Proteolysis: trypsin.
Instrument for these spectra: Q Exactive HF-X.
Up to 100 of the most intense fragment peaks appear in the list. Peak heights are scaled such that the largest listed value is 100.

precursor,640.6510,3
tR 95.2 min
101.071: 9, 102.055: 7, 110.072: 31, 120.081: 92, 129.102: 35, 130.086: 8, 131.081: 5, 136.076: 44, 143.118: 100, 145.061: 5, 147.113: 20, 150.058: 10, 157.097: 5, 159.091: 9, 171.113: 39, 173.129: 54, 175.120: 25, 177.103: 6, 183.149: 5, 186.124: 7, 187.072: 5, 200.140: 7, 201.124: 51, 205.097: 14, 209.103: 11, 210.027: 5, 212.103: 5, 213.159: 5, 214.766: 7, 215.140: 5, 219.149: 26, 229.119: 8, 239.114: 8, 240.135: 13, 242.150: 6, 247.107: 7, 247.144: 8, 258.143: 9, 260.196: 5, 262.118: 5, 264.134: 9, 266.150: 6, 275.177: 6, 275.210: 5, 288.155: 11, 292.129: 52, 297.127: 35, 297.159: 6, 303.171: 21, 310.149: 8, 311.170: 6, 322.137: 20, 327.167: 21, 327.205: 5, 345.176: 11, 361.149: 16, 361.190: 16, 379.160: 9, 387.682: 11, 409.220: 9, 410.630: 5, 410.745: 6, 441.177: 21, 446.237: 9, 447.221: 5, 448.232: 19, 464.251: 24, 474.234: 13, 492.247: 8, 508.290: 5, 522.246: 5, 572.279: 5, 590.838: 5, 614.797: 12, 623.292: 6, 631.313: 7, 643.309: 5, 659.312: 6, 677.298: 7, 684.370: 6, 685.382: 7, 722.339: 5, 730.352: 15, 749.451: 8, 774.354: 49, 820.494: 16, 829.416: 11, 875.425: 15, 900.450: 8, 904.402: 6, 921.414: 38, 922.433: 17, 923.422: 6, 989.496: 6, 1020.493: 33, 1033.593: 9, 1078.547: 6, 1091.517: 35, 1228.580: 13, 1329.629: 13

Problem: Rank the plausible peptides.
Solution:
#1 AVSAYVTHAVFPNDSWR: 99%

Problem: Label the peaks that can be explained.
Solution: 110.072 = H immonium | 120.081 = F immonium | 136.076 = Y immonium | 143.118 = a2 | 159.091 = W immonium | 171.113 = b2 | 173.129 = int VT-CO | 175.120 = y1 | 201.124 = int VT | 209.103 = int HA | 212.103 = int PN | 219.149 = int VF-CO | 239.114 = int TH | 240.135 = b3-H2O | 247.144 = int VF | 258.143 = b3 | 310.149 = int THA | 311.170 = b4-H2O | 322.137 = int SAY | 379.160 = y6-NH3²⁺ | 387.682 = y6²⁺ | 409.220 = int VTHA | 448.232 = y3 | 464.251 = a5 | 474.234 = b5-H2O | 492.247 = b5 | 614.797 = y10²⁺ | 677.298 = y5 | 774.354 = y6 | 829.416 = b8 | 875.425 = y15²⁺ | 900.450 = b9 | 904.402 = y7-NH3 | 921.414 = y7 | 1020.493 = y8 | 1091.517 = y9 | 1228.580 = y10 | 1329.629 = y11

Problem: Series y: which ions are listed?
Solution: y1, y3, y5, y6, y7, y8, y9, y10, y11 and y15.

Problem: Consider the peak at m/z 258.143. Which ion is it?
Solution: m/z 258.143 is b3: the first 3 residues (AVS), charge 1+.

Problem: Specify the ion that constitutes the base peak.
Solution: For m/z 143.118, the assignment is a2: the first 2 residues (AV), charge 1+, minus CO.